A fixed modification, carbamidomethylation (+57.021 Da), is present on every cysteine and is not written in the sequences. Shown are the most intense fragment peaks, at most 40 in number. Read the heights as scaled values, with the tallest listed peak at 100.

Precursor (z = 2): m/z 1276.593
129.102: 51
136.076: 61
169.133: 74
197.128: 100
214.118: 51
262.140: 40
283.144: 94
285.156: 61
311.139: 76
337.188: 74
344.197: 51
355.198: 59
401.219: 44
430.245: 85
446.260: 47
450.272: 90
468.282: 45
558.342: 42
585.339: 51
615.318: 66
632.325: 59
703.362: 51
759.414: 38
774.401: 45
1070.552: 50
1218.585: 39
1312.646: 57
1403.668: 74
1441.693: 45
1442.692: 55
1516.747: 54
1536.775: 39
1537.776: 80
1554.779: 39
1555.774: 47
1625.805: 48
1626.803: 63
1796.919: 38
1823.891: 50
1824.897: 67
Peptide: VNAYNDMEVLGQTIDDAAGEAIDK (prob. 0.90)
Mods: none; Chemical formula: C107H170N28O42S; Calculated mass: 2551.1748 Da; Explained intensity: 28%; Species: Prevotella intermedia; Order not shown by the fragments: V1-N2, Y4-V9, G11-Q12, T13-D16, G19-E20, A21-I22, D23-K24
Peak assignments: 262.140 y2 | 446.260 y4 | 632.325 y6 | 703.362 y7 | 774.401 y8 | 1218.585 y12 | 1403.668 y14 | 1516.747 y15 | 214.118 b2 | 285.156 b3 | 129.102 y1-H2O | 136.076 Imm-Y

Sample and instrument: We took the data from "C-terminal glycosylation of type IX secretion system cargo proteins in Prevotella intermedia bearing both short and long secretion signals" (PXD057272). The sample was prepared from Prevotella intermedia ATCC 25611 = DSM 20706. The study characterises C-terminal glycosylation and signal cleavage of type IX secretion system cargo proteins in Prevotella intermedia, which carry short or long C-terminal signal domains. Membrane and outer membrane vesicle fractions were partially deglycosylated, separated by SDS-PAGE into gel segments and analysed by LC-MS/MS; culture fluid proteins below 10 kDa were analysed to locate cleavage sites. The sample: strain: ATCC 25611; medium: brain-heart infusion and tryptic soy broth with hemin, vitamin K and cysteine; time: 24 h growth. The proteins had been digested by trypsin. Note that the instrument was Orbitrap Fusion Lumos.